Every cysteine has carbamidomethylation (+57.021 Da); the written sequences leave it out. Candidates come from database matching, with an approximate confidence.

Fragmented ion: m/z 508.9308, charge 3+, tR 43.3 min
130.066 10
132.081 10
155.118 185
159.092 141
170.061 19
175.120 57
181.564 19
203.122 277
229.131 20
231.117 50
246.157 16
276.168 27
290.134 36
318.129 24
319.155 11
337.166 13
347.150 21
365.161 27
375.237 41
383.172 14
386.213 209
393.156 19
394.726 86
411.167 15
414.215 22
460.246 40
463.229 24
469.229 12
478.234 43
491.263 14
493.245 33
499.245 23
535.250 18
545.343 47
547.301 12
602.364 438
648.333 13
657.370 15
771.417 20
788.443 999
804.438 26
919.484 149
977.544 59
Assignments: 175.120 -> y1 +R
Ranked matches: {"ASDIMVFAHGHALR": "55%"}
Measured neutral mass: 1523.771 Da

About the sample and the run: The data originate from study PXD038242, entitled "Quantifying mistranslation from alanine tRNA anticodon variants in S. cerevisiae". Organism: Saccharomyces cerevisiae. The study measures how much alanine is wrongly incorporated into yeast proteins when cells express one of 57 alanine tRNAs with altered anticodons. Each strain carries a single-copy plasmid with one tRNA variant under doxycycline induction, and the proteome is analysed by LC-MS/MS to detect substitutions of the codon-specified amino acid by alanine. Bead-beating lysis, reduction/alkylation, LysC digestion (or Sulfo-NHS acetylation plus trypsin for Lys variants), C18 stage-tip desalting; C18 nanoLC 95-min gradient, Orbitrap Eclipse data-dependent HCD MS/MS. Experimental condition: material: cells; medium: medium lacking leucine and uracil. Protein digestion was performed with trypsin. The mass spectrometer used was Orbitrap Eclipse, with HCD as the fragmentation method.